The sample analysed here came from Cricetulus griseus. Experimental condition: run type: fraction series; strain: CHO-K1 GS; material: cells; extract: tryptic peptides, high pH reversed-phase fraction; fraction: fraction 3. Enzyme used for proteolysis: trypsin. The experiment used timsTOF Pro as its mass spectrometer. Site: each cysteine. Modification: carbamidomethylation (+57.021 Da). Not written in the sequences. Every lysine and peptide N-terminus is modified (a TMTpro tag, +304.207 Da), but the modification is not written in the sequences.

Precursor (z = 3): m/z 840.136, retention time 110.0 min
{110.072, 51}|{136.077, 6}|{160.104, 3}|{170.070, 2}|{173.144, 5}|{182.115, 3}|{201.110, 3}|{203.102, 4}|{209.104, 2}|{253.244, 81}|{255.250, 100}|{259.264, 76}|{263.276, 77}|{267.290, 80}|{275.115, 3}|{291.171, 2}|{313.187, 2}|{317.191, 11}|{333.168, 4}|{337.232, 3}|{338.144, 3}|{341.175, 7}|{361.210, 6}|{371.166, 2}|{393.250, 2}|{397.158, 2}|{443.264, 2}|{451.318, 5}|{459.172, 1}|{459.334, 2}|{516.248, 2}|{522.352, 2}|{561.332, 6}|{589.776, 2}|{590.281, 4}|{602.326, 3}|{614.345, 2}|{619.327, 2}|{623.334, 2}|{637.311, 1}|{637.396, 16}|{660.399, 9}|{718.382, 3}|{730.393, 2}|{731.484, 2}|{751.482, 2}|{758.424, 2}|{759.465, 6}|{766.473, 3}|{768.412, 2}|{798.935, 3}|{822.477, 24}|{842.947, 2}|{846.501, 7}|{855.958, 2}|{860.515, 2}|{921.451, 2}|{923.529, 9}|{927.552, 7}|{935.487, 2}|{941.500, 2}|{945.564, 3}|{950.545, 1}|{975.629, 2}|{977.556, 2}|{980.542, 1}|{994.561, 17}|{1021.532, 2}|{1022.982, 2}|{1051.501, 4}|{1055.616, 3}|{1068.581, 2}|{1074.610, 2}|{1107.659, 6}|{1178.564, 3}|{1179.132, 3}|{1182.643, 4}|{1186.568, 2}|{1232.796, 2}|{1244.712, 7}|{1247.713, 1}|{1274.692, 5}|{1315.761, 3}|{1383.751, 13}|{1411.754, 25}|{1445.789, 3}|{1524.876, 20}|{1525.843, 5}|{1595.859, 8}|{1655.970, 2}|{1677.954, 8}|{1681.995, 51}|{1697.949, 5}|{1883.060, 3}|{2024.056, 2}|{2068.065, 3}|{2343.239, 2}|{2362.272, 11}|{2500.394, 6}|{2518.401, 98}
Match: QQVVSVEEAHLATGQWK
Certainty: high
Modifications: only the fixed ones | Formula: C100[13C]14H182N26[15N]4O33 | Share of listed intensity explained: 33% | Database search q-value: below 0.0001 | Source protein: Thrombospondin-1 (Thbs1, A0A8C2QCY3) | Position in protein: 138-154 | Taxon: Cricetulus griseus | Residues whose order the peaks leave open: Q1-Q2, G14-Q15
Assignments: imm H 110.072 | int. EAH 338.144 | y1 451.318 | b2 561.332 | y8-NH3^2 614.345 | y2 637.396 | b3 660.399 | b4 759.465 | y4 822.477 | b5 846.501 | y5 923.529 | b6-H2O 927.552 | b15^2 941.500 | b6 945.564 | y6 994.561 | b7 1074.610 | y7 1107.659 | y8 1244.712 | b9 1274.692 | y9 1315.761 | a10 1383.751 | b10 1411.754 | b12 1595.859 | b16 2068.065 | prec 2518.401